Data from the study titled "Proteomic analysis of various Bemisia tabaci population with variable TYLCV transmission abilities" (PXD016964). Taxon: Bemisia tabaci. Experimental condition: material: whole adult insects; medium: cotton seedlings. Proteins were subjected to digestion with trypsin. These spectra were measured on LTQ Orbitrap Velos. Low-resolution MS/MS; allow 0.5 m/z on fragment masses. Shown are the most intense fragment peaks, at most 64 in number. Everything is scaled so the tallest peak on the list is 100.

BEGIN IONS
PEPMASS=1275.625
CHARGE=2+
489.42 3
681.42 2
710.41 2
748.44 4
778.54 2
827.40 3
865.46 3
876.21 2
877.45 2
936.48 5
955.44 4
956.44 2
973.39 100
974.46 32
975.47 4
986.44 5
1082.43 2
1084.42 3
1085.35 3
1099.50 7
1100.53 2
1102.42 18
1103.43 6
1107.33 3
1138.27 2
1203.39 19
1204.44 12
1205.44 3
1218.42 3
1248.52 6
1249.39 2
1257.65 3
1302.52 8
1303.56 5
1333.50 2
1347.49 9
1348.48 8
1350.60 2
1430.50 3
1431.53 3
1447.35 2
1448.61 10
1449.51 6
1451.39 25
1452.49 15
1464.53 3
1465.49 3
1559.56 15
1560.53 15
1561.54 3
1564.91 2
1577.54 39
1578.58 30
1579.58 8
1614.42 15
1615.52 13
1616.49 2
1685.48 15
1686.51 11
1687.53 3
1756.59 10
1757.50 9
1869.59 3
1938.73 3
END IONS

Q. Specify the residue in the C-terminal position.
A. K, lysine.

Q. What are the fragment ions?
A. y8 (748.44), y10 (876.21), y11 (973.39), y12 (1102.42), y13 (1203.39), y14 (1302.52), y15 (1451.39), y16 (1614.42), y17 (1685.48), y18 (1756.59), y19 (1869.59), b6 (681.42), b8 (865.46), b9 (936.48), b10 (1099.50), b11 (1248.52), b12 (1347.49), b13 (1448.61), b14 (1577.54), y11-18 (955.44), y12-18 (1084.42), b13-18 (1430.50), b14-18 (1559.56), y11 isotope (974.46), b10 isotope (1100.53), y12 isotope (1103.43), y13 isotope (1204.44), b11 isotope (1249.39), y14 isotope (1303.56), b12 isotope (1348.48), b13 isotope (1449.51), y15 isotope (1452.49), b14-18 isotope (1560.53), b14 isotope (1578.58), y16 isotope (1615.52), y17 isotope (1686.51), y18 isotope (1757.50)

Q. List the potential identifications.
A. LIDEPLLAAYC[+45.9877]VTEPGAGSDVSGVK
Match confidence: high

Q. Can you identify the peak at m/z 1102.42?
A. m/z 1102.42 is labelled y12, which refers to the last 12 residues (EPGAGSDVSGVK), charge 1+.